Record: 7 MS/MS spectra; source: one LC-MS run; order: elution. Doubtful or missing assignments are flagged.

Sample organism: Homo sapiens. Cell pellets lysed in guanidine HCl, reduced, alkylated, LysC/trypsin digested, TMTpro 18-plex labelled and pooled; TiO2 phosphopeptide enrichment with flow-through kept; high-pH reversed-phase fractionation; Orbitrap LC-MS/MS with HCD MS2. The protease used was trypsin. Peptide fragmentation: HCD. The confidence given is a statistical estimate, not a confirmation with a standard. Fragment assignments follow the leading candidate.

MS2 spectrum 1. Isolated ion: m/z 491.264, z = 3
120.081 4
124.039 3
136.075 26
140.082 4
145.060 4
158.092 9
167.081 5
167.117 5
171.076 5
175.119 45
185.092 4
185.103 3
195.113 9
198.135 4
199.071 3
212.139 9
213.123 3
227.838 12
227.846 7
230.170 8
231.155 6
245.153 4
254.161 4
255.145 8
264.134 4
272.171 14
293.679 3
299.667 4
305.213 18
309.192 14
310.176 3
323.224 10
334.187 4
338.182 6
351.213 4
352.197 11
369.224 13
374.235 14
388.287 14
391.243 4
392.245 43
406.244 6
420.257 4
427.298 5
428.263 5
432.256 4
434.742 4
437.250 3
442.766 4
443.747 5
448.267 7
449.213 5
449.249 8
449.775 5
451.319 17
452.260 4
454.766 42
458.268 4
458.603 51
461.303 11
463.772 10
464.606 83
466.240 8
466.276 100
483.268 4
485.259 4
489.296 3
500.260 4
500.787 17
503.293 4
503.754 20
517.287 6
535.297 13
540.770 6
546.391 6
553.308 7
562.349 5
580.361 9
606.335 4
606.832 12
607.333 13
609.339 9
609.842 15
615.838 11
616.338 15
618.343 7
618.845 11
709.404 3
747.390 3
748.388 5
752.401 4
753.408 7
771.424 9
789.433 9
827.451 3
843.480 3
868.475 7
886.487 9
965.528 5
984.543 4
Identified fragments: 175.119 y1, 272.171 y2, 369.224 y3, 466.276 y4, 540.770 y9 2+, 392.245 b1, 489.296 b2, 420.257 b5 2+, 503.754 b6 2+, 158.092 y1-NH3, 254.161 y2-H2O, 255.145 y2-NH3, 351.213 y3-H2O, 352.197 y3-NH3, 448.267 y4-H2O, 449.249 y4-NH3, 535.297 y5-H3PO4, 454.766 b6-H3PO4 2+, 503.293 b7-H3PO4 2+, 461.303 a2, 458.603 precursor-H3PO4 3+, 485.259 precursor-H2O 3+, 305.213 whole tag
Peptide: (tmtpro)-SPPPRS(ph)PPPR - 75% / (tmtpro)-S(ph)PPPRSPPPR - 25%

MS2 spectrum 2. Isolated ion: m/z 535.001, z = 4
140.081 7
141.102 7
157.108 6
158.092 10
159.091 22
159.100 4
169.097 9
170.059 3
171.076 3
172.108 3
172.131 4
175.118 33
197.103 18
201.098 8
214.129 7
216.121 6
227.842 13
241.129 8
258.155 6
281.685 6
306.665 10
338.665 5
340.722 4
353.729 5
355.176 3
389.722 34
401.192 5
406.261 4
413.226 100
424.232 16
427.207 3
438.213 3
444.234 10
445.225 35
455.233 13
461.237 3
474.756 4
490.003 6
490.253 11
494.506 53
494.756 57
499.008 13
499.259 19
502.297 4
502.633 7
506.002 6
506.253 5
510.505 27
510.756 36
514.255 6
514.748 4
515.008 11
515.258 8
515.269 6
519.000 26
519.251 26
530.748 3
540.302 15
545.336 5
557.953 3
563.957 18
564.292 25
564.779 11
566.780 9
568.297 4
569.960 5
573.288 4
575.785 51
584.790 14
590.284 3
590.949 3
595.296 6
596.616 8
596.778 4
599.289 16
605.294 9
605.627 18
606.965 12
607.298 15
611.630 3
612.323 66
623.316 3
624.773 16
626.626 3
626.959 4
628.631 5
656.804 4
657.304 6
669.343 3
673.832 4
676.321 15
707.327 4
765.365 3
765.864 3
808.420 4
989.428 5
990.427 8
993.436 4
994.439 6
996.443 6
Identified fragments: 175.118 y1, 676.321 y5, 338.665 y5 2+, 445.225 y7 2+, 596.778 y10 2+, 406.261 b1, 281.685 b2 2+, 389.722 b4 2+, 624.773 b8 2+, 157.108 y1-H2O, 158.092 y1-NH3, 258.155 y2-CH4SO, 444.234 y3-CH4SO, 515.269 y4-CH4SO, 612.323 y5-CH4SO, 306.665 y5-CH4SO 2+, 413.226 y7-CH4SO 2+, 564.779 y10-CH4SO 2+, 545.336 b2-NH3, 424.232 b5-H3PO4 2+, 474.756 b6-H3PO4 2+, 575.785 b8-H3PO4 2+, 510.505 precursor-H3PO4 4+, 519.000 precursor-CH4SO 4+, 530.748 precursor-NH3 4+, 355.176 int PAW, 159.091 imm W, 510.756 precursor-H3PO4 4+ M+1, 519.251 precursor-CH4SO 4+ M+1
Peptide: (tmtpro)-TRTDS(ph)TSDGRPAWM(ox)R - 95%

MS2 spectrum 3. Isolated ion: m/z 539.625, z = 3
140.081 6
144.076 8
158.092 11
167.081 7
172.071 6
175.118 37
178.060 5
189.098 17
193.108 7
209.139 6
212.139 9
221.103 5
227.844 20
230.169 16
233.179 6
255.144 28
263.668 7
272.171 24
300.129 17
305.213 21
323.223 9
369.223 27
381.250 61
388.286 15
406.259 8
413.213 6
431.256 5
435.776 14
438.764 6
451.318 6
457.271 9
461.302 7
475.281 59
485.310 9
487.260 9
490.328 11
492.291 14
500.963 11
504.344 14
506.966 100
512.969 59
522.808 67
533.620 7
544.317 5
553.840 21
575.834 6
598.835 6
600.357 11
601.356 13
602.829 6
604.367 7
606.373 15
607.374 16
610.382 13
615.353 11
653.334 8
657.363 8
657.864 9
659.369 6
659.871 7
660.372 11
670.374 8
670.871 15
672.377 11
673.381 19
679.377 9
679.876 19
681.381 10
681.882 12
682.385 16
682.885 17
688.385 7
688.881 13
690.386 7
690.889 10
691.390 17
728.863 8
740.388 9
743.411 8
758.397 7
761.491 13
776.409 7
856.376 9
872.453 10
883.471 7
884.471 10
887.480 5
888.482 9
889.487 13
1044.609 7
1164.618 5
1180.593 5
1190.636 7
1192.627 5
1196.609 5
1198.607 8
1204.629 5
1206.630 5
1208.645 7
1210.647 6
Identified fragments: 175.118 y1, 272.171 y2, 761.491 y4, 381.250 y4 2+, 438.764 y5 2+, 1044.609 y7, 522.808 y7 2+, 406.259 b1, 856.376 b5, 158.092 y1-NH3, 255.144 y2-NH3, 475.281 b2-H3PO4, 758.397 b5-H3PO4, 506.966 precursor-H3PO4 3+, 533.620 precursor-H2O 3+, 305.213 whole tag
Peptide: (tmtpro)-TS(ph)PADGK(tmtpro)PR - 99%

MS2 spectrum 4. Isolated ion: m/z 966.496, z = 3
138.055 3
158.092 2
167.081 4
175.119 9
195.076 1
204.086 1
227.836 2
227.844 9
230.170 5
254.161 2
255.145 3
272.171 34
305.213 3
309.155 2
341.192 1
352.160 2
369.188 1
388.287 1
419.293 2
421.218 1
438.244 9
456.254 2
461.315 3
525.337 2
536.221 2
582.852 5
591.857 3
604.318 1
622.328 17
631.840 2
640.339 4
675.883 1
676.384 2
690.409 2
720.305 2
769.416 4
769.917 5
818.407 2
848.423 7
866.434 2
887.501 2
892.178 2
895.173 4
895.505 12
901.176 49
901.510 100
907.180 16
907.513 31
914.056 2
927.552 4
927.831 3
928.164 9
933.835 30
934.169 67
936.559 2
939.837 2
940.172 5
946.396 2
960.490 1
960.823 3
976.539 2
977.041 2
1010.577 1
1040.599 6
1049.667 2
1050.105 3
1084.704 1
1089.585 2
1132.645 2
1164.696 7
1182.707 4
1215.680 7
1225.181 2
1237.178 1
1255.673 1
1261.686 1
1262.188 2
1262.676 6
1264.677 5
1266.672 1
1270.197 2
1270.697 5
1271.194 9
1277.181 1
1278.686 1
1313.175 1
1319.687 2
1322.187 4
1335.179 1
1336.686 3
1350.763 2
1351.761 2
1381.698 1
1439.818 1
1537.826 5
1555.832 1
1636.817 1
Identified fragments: 175.119 y1, 272.171 y2, 536.221 y4, 720.305 y6, 946.396 y8, 818.407 y12 2+, 461.315 b1, 1262.676 b5, 631.840 b5 2+, 1319.687 b6, 976.539 b9 2+, 1089.585 b11 2+, 158.092 y1-NH3, 254.161 y2-H2O, 255.145 y2-NH3, 341.192 y3-H3PO4, 438.244 y4-H3PO4, 622.328 y6-H3PO4, 848.423 y8-H3PO4, 1351.761 y10-H3PO4, 676.384 y10-H3PO4 2+, 1537.826 y12-H3PO4, 769.416 y12-H3PO4 2+, 1049.667 b4-H3PO4, 525.337 b4-H3PO4 2+, 1164.696 b5-H3PO4, 582.852 b5-H3PO4 2+, 1350.763 b7-H3PO4, 675.883 b7-H3PO4 2+, 927.552 b9-H3PO4 2+, 1040.599 b11-H3PO4 2+, 1132.645 b13-H3PO4 2+, 1264.677 b15-H3PO4 2+, 933.835 precursor-H3PO4 3+, 960.490 precursor-H2O 3+, 960.823 precursor-NH3 3+, 690.409 int GEAK(tmtpro), 305.213 whole tag, 769.917 y12-H3PO4 2+ M+1, 934.169 precursor-H3PO4 3+ M+1, 977.041 b9 2+ M+1
Peptide: (tmtpro)-RS(ph)K(tmtpro)SDGEAK(tmtpro)PEPSPS(ph)PR - 75% / (tmtpro)-RSK(tmtpro)S(ph)DGEAK(tmtpro)PEPSPS(ph)PR - 20%

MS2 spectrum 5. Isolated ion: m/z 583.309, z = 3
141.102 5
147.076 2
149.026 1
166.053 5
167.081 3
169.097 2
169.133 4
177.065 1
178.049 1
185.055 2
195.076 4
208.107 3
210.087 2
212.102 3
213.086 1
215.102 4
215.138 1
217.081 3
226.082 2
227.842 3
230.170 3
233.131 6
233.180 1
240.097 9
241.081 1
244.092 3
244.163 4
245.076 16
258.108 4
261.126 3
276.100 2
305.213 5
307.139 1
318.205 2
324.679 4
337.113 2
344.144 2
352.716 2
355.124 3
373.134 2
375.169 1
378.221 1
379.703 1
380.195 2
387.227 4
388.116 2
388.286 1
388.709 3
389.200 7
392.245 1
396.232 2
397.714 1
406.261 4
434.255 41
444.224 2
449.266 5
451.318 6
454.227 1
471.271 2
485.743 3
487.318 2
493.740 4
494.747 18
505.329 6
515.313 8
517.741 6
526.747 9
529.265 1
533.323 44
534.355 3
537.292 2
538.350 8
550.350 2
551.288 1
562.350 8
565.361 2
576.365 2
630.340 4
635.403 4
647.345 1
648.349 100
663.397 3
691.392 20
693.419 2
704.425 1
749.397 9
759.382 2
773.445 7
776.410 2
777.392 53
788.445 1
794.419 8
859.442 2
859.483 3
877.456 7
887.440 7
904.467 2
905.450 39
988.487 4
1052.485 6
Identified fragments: 451.318 y1, 538.350 y2, 635.403 y3, 318.205 y3 2+, 529.265 y7 2+, 392.245 b1, 449.266 b2, 562.350 b3, 691.392 b4, 788.445 b5, 859.483 b6, 704.425 y4-H3PO4, 352.716 y4-H3PO4 2+, 396.232 y5-H3PO4 2+, 534.355 a3, 663.397 a4, 305.213 whole tag
Peptide: (tmtpro)-SGLEPASS(ph)PSK(tmtpro) - 85%

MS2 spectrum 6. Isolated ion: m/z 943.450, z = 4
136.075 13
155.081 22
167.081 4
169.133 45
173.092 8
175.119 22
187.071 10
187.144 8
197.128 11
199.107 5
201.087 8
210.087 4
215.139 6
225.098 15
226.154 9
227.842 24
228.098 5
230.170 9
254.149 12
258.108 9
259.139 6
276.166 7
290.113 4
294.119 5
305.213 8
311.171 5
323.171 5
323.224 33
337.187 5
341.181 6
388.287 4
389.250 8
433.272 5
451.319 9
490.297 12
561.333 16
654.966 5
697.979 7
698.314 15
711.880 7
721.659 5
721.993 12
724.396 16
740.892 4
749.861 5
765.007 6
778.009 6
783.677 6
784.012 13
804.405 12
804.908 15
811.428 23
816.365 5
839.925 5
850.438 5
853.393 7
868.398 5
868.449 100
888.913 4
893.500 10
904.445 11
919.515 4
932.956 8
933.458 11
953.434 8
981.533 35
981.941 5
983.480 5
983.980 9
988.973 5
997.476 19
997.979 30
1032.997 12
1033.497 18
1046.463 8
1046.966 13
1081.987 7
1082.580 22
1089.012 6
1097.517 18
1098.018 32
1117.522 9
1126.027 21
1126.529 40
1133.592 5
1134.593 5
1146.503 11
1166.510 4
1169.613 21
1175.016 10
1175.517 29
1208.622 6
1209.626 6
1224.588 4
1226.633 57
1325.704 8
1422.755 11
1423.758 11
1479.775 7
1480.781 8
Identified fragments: 175.119 y1, 276.166 y2, 389.250 y3, 490.297 y4, 561.333 y5, 724.396 y6, 811.428 y7, 868.449 y8, 981.533 y9, 1082.580 y10, 1169.613 y11, 1226.633 y12, 1325.704 y13, 1422.755 y14, 711.880 y14 2+, 1479.775 y15, 804.908 y16 2+, 933.458 y19 2+, 997.979 y20 2+, 1033.497 y21 2+, 853.393 b13 2+, 888.913 b14 2+, 953.434 b15 2+, 981.941 b16 2+, 654.966 b16 3+, 1046.463 b17 2+, 697.979 b17 3+, 1081.987 b18 2+, 721.659 b18 3+, 1146.503 b19 2+, 1175.016 b20 2+, 783.677 b20 3+, 259.139 y2-NH3, 850.438 y8-H2O, 1208.622 y12-H2O, 988.973 y20-H2O 2+, 804.405 b13-H3PO4 2+, 839.925 b14-H3PO4 2+, 904.445 b15-H3PO4 2+, 932.956 b16-H3PO4 2+, 997.476 b17-H3PO4 2+, 1032.997 b18-H3PO4 2+, 1097.517 b19-H3PO4 2+, 1126.027 b20-H3PO4 2+, 1166.510 b20-NH3 2+, 155.081 int PG, 169.133 int PV-CO, 173.092 int AT, 187.071 int EG, 187.144 int TL-CO, 197.128 int PV, 199.107 int PT, 201.087 int AE, 215.139 int TL, 225.098 int HS, 254.149 int GPV, 258.108 int AEG, 311.171 int GPVG, 341.181 int PVGS, 136.075 imm Y, 305.213 whole tag, 698.314 b17 3+ M+1, 721.993 b18 3+ M+1, 784.012 b20 3+ M+1, 1046.966 b17 2+ M+1, 1098.018 b19-H3PO4 2+ M+1, 1126.529 b20-H3PO4 2+ M+1, 1209.626 y12-H2O M+1, 1423.758 y14 M+1, 1480.781 y15 M+1
Peptide: (tmtpro)-S(ph)HSLSRPGPTEGDAEGEAEGPVGSTLGSYATLTR - 55% / (tmtpro)-SHS(ph)LSRPGPTEGDAEGEAEGPVGSTLGSYATLTR - 25% / (tmtpro)-SHSLS(ph)RPGPTEGDAEGEAEGPVGSTLGSYATLTR - 15% / (tmtpro)-SHSLSRPGPT(ph)EGDAEGEAEGPVGSTLGSYATLTR - 5%

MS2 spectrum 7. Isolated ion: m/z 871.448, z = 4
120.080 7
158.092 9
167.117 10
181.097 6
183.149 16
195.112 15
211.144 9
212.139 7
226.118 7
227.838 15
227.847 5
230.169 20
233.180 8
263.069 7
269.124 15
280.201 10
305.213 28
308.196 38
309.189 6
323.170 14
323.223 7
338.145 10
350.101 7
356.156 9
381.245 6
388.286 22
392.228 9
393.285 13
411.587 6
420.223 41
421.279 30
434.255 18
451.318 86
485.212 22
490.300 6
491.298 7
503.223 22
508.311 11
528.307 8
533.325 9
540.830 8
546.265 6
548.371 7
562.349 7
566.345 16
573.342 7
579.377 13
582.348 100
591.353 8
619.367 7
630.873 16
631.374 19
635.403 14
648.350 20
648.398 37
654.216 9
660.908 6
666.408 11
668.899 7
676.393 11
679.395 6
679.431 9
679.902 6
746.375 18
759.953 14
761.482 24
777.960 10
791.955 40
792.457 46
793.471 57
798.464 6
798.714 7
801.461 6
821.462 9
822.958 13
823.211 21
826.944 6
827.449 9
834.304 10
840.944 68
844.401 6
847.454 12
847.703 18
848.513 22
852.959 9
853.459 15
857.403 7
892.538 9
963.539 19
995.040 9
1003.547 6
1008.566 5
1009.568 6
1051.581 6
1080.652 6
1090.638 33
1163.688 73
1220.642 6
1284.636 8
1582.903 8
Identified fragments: 451.318 y1, 579.377 y2, 746.375 y3, 434.255 b1, 533.325 b2, 648.350 b3, 1080.652 b4, 540.830 b4 2+, 840.944 b9 2+, 562.349 y2-NH3, 648.398 y3-H3PO4, 761.482 y4-H3PO4, 381.245 y4-H3PO4 2+, 848.513 y5-H3PO4, 963.539 y6-H3PO4, 1284.636 y9-H3PO4, 852.959 y13-H3PO4 2+, 1163.688 b5-H3PO4, 582.348 b5-H3PO4 2+, 630.873 b6-H3PO4 2+, 679.395 b7-H3PO4 2+, 1582.903 b9-H3PO4, 791.955 b9-H3PO4 2+, 308.196 int PPL, 323.170 int PPQ, 350.101 int SM(ox)D, 420.223 int PPPQ, 421.279 int PPLI, 508.311 int PPLIS, 305.213 whole tag, 631.374 b6-H3PO4 2+ M+1, 679.902 b7-H3PO4 2+ M+1, 792.457 b9-H3PO4 2+ M+1, 853.459 y13-H3PO4 2+ M+1
Peptide: (tmtpro)-EVDK(tmtpro)T(ph)PPPQPPLISSM(ox)DSIS(ph)QK(tmtpro) - 99%